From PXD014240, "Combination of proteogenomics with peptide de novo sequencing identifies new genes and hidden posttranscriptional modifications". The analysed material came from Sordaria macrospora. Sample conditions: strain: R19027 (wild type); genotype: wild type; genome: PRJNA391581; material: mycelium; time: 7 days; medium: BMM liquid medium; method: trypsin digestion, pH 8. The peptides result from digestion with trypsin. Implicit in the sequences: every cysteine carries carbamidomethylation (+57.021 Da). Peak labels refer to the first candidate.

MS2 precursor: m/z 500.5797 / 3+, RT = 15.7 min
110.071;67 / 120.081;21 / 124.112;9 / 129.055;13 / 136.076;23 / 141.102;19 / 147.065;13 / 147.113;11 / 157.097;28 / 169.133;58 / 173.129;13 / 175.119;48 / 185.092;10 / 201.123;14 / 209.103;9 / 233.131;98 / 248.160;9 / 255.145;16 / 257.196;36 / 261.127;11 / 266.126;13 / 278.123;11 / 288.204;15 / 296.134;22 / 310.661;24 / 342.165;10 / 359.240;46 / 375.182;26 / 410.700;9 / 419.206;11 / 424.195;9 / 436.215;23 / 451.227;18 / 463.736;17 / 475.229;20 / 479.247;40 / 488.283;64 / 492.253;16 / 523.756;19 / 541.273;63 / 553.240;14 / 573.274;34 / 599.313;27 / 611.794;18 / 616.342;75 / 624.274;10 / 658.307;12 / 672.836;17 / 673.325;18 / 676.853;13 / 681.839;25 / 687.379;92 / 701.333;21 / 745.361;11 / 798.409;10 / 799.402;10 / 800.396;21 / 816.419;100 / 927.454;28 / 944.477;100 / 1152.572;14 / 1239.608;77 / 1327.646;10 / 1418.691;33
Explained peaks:
110.071 → imm(H)
173.129 → internal-IS-CO
175.119 → y1
201.123 → internal-IS
209.103 → internal-AH
233.131 → a2
261.127 → b2
266.126 → internal-HQ
278.123 → internal-SAH-H2O
288.204 → y2
296.134 → internal-SAH
359.240 → y3
424.195 → internal-SAHQ
463.736 → y8-H2O^2+
479.247 → prec-CH4SO^3+
488.283 → y4
492.253 → b5-CH4SO
541.273 → y9^2+
599.313 → y5-NH3
611.794 → y11-NH3^2+
616.342 → y5
676.853 → y12^2+
687.379 → y6
798.409 → y7-H2O
799.402 → y7-NH3
816.419 → y7
927.454 → y8-NH3
944.477 → y8
1152.572 → y10
1239.608 → y11
Call: M(+15.99)ISAHQEAQEALR
Posterior probability: 99%
Alternative assignments: -
PTMs: oxidation on M1
Error: -1.7 ppm
Explained intensity: 64%
Source protein: Uncharacterized protein (SMACR_03465, A0A8S8ZXP4)
Position in protein: 1114-1126
Protein's organism: Sordaria macrospora
Observed mass: 1498.717 Da
Order taken from the database: none